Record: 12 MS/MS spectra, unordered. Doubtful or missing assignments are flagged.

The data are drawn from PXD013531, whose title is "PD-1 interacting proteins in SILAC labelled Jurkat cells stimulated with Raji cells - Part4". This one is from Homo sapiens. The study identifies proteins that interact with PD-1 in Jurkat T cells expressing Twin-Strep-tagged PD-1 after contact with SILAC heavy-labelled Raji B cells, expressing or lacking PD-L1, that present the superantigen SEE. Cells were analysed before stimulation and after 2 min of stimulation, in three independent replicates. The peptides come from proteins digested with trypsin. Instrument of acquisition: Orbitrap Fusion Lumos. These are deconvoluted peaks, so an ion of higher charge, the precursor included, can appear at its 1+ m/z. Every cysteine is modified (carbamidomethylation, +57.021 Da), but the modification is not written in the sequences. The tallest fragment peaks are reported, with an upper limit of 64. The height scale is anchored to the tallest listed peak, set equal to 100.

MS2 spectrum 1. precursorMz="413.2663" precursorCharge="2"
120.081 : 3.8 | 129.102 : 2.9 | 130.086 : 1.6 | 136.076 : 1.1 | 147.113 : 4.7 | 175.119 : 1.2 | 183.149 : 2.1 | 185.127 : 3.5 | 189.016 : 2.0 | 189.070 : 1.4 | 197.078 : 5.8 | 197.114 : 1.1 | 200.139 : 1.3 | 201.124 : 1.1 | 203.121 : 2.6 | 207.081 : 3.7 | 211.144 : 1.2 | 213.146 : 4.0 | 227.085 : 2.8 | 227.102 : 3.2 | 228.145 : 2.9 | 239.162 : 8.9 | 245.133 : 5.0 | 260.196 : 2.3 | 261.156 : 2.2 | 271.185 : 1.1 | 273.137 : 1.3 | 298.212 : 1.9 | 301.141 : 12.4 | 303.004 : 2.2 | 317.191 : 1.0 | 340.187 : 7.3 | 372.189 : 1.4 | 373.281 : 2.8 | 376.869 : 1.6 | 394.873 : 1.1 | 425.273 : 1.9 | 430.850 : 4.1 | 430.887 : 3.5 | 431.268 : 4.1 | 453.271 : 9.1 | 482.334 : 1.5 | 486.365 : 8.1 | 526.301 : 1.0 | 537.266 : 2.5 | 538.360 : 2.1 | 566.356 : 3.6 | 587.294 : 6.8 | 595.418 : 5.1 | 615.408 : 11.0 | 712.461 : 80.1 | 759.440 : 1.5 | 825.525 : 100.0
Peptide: MVLIALR[Label:13C(6)15N(4)]
ID confidence: 60%
Also possible: other (confidence 40%)
Annotated peaks:
185.127 → y1
203.121 → a2
298.212 → y2
482.334 → y4
595.418 → y5
825.525 → precursor

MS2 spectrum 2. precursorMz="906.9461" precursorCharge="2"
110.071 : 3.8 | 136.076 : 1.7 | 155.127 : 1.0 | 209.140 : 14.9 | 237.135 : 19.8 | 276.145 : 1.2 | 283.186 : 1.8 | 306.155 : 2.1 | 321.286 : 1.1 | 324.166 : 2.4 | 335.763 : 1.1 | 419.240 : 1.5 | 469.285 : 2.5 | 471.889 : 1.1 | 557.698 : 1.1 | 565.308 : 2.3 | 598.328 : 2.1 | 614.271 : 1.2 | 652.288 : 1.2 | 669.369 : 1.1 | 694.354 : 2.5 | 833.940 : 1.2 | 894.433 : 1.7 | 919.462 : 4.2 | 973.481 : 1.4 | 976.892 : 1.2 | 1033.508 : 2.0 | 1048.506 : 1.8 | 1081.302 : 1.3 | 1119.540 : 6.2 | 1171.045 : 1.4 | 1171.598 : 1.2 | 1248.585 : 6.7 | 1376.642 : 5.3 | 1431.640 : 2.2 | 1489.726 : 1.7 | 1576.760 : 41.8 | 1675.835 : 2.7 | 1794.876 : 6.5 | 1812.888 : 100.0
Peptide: HVSIQEAESYAESVGAK[Label:13C(6)15N(2)]
ID confidence: 99%
Also possible: none close
Annotated peaks:
110.071 → immonium H
136.076 → immonium Y
155.127 → y1
209.140 → a2
237.135 → b2
283.186 → y3
306.155 → b3-H2O
324.166 → b3
419.240 → b4-H2O
469.285 → y5
565.308 → b5
598.328 → y6
669.369 → y7
694.354 → b6
894.433 → b8
919.462 → y9
1048.506 → y10
1119.540 → y11
1248.585 → y12
1376.642 → y13
1431.640 → b13
1489.726 → y14
1576.760 → y15
1675.835 → y16
1812.888 → precursor

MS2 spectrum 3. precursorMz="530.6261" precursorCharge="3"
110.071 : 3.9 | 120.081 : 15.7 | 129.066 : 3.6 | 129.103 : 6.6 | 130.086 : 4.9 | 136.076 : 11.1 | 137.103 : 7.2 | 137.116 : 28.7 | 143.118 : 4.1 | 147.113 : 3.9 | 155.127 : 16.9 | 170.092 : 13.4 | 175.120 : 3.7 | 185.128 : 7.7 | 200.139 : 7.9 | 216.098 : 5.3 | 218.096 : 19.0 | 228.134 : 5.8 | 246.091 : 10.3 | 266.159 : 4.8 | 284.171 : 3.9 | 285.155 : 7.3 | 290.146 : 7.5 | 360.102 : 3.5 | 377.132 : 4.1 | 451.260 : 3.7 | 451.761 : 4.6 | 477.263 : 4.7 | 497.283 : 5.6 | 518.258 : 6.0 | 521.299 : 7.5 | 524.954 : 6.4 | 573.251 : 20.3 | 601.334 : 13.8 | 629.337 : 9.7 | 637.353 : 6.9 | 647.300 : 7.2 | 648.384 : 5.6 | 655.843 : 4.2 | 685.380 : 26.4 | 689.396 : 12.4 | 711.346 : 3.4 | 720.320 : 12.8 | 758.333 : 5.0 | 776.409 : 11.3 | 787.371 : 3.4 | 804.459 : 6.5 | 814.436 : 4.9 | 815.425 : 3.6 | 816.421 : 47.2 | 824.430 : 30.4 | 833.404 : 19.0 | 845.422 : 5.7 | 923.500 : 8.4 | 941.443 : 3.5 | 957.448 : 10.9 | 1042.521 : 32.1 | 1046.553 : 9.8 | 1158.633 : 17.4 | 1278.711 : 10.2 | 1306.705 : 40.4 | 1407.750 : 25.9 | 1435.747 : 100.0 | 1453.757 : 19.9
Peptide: LR[Label:13C(6)15N(4)]ELDR[Label:13C(6)15N(4)]NELFEK[Label:13C(6)15N(2)]
ID confidence: 40%
Also possible: other (confidence 60%)
Annotated peaks:
120.081 → immonium F
137.116 → y1-H2O
155.127 → y1
266.159 → y2-H2O
284.171 → y2
477.263 → y7^2+
524.954 → precursor-NH3^3+
637.353 → b5
655.843 → y10^2+
1046.553 → b8
1278.711 → a10
1306.705 → b10
1407.750 → a11
1435.747 → b11

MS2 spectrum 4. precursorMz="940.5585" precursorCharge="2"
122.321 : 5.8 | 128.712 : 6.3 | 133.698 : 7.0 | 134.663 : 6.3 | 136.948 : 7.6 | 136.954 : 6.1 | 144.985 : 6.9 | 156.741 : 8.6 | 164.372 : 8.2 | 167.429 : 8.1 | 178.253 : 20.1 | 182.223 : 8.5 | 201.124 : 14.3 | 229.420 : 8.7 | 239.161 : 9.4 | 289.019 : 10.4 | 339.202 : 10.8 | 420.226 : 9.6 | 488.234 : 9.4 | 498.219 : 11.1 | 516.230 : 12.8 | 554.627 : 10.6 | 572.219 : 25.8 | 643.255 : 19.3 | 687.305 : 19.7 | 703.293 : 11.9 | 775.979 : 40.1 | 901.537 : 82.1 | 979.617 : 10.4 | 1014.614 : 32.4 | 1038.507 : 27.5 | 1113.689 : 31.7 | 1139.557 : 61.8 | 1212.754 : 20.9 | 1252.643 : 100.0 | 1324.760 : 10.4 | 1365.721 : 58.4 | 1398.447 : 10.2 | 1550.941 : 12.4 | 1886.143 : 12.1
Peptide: DITPLQVVLPNTALHLK[Label:13C(6)15N(2)]
ID confidence: 90%
Also possible: none close
Annotated peaks:
201.124 → a2
339.202 → internal PLQ
775.979 → y14^2+
901.537 → y8
1014.614 → y9
1113.689 → y10
1212.754 → y11
1550.941 → y14

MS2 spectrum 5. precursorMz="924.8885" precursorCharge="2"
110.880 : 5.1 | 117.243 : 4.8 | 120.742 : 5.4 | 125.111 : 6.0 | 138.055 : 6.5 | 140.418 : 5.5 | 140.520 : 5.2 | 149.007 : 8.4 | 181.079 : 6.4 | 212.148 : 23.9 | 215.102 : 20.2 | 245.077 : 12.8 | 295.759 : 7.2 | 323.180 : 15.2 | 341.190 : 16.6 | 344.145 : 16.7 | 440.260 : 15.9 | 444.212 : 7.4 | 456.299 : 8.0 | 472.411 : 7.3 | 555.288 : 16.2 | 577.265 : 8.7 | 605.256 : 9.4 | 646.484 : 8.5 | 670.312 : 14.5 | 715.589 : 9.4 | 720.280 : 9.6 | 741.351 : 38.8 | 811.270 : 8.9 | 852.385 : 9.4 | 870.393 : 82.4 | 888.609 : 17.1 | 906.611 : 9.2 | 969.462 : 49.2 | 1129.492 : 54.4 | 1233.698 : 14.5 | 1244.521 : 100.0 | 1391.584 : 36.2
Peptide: VDENFDCVEADDVEGK[Label:13C(6)15N(2)]
ID confidence: 99%
Also possible: none close
Annotated peaks:
212.148 → y2
215.102 → b2
245.077 → internal DE
323.180 → y3-H2O
341.190 → y3
344.145 → b3
440.260 → y4
555.288 → y5
577.265 → a5
605.256 → b5
670.312 → y6
720.280 → b6
741.351 → y7
852.385 → y8-H2O
870.393 → y8
969.462 → y9
1129.492 → y10
1244.521 → y11
1391.584 → y12

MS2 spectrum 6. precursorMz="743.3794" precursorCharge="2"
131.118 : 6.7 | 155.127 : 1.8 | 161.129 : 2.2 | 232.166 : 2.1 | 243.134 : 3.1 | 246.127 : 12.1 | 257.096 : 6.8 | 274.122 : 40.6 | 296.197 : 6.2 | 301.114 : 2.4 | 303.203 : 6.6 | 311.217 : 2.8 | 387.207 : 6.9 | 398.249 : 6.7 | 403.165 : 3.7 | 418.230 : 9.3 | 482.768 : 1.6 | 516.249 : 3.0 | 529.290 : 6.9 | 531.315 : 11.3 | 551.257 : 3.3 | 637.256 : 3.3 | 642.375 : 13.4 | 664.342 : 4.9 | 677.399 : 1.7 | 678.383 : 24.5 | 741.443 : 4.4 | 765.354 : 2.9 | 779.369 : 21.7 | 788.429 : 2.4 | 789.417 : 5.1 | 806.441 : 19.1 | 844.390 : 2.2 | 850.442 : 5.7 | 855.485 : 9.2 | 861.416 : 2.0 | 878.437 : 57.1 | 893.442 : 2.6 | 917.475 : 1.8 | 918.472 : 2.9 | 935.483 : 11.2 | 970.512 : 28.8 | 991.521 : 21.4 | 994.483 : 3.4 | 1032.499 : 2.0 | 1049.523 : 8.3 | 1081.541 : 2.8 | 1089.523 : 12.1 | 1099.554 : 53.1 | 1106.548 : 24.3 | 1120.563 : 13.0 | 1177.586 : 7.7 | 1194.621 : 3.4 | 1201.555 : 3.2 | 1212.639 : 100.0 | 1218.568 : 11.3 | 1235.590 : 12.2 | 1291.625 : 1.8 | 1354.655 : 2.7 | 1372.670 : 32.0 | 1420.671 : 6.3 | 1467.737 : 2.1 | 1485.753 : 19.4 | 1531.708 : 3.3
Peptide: ICLEDNVLMSGVK[Label:13C(6)15N(2)]
ID confidence: 99%
Also possible: none close
Annotated peaks:
155.127 → y1
243.134 → internal LE
246.127 → a2
274.122 → b2
311.217 → y3
387.207 → b3
398.249 → y4
403.165 → internal CLE
516.249 → b4
529.290 → y5
642.375 → y6
741.443 → y7
844.390 → b7
855.485 → y8
970.512 → y9
1081.541 → y10-H2O
1099.554 → y10
1194.621 → y11-H2O
1212.639 → y11
1354.655 → y12-H2O
1372.670 → y12
1485.753 → precursor

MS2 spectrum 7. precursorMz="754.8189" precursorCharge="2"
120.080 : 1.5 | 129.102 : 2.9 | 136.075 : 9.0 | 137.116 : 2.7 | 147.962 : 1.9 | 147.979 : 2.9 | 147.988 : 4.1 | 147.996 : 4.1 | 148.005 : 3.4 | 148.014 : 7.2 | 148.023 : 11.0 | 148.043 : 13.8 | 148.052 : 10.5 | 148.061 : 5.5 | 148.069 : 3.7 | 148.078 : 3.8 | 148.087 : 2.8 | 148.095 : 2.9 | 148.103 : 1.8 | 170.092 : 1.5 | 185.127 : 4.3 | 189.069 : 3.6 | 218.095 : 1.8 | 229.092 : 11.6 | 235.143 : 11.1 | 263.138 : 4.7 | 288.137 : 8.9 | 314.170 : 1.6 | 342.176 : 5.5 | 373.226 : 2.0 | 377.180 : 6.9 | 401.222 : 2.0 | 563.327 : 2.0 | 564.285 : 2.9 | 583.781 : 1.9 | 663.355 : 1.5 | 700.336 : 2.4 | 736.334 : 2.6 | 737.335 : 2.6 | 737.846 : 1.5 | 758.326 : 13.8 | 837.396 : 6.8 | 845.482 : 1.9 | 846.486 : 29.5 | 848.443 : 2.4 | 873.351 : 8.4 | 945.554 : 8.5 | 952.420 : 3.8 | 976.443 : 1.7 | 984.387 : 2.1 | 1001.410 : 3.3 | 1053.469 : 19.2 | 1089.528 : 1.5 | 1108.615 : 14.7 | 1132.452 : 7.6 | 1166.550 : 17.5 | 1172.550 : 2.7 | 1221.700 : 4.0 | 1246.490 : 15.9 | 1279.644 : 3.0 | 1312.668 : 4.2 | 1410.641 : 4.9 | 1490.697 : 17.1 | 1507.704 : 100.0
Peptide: YVNMQDPEMDMK[Label:13C(6)15N(2)]
ID confidence: 90%
Also possible: none close
Annotated peaks:
136.075 → immonium Y
137.116 → y1-H2O
235.143 → a2
263.138 → b2
377.180 → b3
758.326 → y6
873.351 → y7
984.387 → y8-NH3
1001.410 → y8
1132.452 → y9
1246.490 → y10

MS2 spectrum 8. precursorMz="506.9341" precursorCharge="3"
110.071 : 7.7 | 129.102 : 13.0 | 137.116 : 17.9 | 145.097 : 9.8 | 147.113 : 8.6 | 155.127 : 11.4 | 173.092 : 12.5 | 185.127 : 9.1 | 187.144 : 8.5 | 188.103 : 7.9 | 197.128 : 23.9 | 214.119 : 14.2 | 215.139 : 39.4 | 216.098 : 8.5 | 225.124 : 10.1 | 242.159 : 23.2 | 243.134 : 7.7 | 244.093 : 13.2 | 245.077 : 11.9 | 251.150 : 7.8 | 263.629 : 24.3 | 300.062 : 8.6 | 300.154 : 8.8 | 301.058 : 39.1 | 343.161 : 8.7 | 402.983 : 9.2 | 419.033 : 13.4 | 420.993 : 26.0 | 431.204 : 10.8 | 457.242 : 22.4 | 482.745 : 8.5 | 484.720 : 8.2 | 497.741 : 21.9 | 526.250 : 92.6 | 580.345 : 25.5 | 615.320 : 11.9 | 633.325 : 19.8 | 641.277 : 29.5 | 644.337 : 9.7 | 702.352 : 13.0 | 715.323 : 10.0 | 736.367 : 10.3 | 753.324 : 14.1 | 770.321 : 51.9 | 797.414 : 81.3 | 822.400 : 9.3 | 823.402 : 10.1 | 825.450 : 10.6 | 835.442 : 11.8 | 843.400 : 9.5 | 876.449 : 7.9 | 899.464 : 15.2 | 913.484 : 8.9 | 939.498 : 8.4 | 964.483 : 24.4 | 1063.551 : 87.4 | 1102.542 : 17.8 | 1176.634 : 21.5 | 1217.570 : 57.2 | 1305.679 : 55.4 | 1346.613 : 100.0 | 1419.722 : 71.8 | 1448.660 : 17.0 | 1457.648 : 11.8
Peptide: VNEIVETNR[Label:13C(6)15N(4)]PDSK[Label:13C(6)15N(2)]
ID confidence: 99%
Also possible: none close
Annotated peaks:
137.116 → y1-H2O
155.127 → y1
214.119 → b2
242.159 → y2
343.161 → b3
482.745 → y8^2+
644.337 → y11-H2O^2+
835.442 → y7
964.483 → y8
1063.551 → y9
1176.634 → y10
1305.679 → y11
1419.722 → y12

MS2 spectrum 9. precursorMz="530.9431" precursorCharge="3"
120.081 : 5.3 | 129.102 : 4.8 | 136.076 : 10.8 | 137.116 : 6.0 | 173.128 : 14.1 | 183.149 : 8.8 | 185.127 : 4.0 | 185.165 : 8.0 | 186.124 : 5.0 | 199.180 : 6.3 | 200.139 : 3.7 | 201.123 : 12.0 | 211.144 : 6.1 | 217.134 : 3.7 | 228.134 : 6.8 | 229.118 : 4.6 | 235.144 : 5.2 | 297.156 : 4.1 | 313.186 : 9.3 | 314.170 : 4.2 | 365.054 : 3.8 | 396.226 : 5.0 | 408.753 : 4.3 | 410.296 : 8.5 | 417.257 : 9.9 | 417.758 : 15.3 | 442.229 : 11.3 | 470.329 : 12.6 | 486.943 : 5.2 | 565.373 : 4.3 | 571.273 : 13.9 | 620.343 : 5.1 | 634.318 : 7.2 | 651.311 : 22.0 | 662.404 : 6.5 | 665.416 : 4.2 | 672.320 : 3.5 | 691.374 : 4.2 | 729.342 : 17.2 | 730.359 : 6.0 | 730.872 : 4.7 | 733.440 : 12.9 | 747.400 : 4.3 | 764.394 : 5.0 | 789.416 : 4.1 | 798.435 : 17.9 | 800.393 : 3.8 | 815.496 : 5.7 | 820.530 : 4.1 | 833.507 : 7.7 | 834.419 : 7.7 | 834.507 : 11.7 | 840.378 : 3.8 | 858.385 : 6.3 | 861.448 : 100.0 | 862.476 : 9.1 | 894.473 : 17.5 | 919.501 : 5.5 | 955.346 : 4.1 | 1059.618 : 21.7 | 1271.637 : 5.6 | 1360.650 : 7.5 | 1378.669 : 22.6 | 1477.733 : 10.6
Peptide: IVR[Label:13C(6)15N(4)]PWAEGTEEGAR[Label:13C(6)15N(4)]
ID confidence: 99%
Also possible: none close
Annotated peaks:
185.127 → y1
185.165 → a2
313.186 → y3
442.229 → y4
571.273 → y5
662.404 → b5
672.320 → y6
729.342 → y7
730.359 → y13-H2O^2+
733.440 → b6
840.378 → y8-H2O
858.385 → y8
862.476 → b7
919.501 → b8
1360.650 → y12-H2O
1378.669 → y12
1477.733 → y13

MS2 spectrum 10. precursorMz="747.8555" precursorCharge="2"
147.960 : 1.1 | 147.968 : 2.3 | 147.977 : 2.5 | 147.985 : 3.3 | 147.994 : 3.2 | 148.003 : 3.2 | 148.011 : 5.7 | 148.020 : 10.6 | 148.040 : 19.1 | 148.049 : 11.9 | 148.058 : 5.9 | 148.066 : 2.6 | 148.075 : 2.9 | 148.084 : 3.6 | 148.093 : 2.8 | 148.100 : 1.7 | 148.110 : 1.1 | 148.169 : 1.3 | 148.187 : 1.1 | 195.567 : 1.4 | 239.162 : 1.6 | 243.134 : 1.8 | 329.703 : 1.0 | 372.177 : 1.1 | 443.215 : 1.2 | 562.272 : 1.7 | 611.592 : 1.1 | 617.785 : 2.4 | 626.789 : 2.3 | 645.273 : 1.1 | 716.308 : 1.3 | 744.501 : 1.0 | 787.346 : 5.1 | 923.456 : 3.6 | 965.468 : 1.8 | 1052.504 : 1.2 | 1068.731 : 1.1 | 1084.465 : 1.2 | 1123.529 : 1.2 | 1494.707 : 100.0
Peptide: LEEAEK[Label:13C(6)15N(2)]AADESER[Label:13C(6)15N(4)]
ID confidence: 90%
Also possible: none close
Annotated peaks:
243.134 → b2
372.177 → b3
443.215 → b4
562.272 → y10^2+
617.785 → y11-H2O^2+
626.789 → y11^2+
645.273 → y5
716.308 → y6
787.346 → y7
923.456 → y8
965.468 → b9
1052.504 → y9
1123.529 → y10
1494.707 → precursor

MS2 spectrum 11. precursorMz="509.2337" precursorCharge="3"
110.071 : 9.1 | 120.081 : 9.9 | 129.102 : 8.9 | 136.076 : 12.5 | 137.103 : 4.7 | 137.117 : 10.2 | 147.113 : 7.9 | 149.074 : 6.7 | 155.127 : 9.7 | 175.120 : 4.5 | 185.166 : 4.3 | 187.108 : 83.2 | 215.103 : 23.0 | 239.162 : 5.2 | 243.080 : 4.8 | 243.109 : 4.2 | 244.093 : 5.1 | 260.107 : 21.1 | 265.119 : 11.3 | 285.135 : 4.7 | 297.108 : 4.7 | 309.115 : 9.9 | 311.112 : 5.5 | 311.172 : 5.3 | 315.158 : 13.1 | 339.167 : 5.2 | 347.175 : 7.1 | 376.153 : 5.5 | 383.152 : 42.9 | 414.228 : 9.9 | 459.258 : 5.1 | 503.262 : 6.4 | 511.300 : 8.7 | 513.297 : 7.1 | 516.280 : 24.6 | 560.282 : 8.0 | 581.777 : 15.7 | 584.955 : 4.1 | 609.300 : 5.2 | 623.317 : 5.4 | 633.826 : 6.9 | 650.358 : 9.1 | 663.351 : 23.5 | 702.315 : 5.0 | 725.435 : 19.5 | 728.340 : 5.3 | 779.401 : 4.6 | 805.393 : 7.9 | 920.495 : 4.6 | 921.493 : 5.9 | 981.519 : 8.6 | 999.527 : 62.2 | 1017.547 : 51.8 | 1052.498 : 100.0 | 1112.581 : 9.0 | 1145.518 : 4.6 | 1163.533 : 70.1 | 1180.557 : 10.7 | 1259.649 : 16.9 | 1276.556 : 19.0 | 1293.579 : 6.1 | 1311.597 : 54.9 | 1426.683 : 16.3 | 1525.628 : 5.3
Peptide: DVMQGTDEHVVCK[Label:13C(6)15N(2)]
ID confidence: 99%
Also possible: none close
Annotated peaks:
110.071 → immonium H
137.117 → y1-H2O
155.127 → y1
187.108 → a2
215.103 → b2
260.107 → internal MQ
315.158 → y2
414.228 → y3
513.297 → y4
581.777 → y10-H2O^2+
650.358 → y5
779.401 → y6
1052.498 → y9
1163.533 → y10-NH3
1180.557 → y10
1293.579 → y11-H2O
1311.597 → y11

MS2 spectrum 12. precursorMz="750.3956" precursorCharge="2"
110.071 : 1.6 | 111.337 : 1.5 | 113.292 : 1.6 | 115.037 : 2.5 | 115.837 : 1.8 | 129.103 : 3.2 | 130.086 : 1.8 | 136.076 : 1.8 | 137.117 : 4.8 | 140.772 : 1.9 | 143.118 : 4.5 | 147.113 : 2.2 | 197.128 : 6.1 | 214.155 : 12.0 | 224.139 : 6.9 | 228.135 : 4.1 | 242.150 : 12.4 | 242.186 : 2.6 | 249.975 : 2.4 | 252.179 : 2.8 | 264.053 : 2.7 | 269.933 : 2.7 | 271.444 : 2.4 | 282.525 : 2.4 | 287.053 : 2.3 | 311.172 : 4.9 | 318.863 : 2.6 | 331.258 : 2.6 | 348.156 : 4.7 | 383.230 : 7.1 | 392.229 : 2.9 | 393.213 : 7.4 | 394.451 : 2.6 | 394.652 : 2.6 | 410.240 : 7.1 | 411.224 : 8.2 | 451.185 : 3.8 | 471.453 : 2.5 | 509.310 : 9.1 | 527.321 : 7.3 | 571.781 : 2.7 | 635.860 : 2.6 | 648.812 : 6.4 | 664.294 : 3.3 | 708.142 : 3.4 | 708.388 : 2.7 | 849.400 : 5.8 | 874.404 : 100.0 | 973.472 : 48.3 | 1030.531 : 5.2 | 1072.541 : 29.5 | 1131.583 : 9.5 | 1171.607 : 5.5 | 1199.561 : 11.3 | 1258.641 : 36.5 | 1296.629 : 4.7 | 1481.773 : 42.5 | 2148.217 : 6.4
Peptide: QLSVVVPSYNEEK[Label:13C(6)15N(2)]
ID confidence: 90%
Also possible: none close
Annotated peaks:
136.076 → immonium Y
137.117 → y1-H2O
197.128 → internal VP
214.155 → a2
224.139 → b2-H2O
242.150 → b2
311.172 → b3-H2O
348.156 → internal PSY
383.230 → internal VVPS
410.240 → b4-H2O
411.224 → b4-NH3
509.310 → b5-H2O
527.321 → b5
874.404 → y7
973.472 → y8
1072.541 → y9
1171.607 → y10
1258.641 → y11